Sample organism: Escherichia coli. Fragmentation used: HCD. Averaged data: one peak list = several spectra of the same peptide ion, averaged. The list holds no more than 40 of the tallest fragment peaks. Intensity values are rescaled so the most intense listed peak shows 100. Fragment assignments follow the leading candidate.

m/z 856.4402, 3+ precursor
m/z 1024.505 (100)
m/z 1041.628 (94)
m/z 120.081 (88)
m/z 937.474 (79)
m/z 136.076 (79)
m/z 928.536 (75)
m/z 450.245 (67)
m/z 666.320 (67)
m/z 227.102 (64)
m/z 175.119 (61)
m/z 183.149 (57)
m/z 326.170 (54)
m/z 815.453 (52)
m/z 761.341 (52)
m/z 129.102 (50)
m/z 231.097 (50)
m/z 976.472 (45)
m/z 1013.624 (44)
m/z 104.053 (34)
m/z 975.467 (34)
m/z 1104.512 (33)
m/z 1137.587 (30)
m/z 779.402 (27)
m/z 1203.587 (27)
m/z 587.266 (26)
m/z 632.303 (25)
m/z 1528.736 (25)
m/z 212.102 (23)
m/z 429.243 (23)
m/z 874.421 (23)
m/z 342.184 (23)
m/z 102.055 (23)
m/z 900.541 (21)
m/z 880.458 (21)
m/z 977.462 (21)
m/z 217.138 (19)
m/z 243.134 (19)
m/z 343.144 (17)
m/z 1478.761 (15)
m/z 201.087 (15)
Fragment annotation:
y10: 1024.51
imm. F: 120.08
y9: 937.47
y4: 450.25
y6: 666.32
y1: 175.12
b2: 231.10
imm. M: 104.05
y11: 1137.59
y7: 779.40
PIM internal: 342.18
imm. E: 102.06
y8: 880.46
EL internal: 243.13
y14: 1478.76
EA internal: 201.09
Peptide matches:
1) TEFEALGVELPIMISGTITDAFGR: fairly confident
Chemical formula: C115H183N27O37S; Matched intensity: 42%; Bond coverage: 10 of 23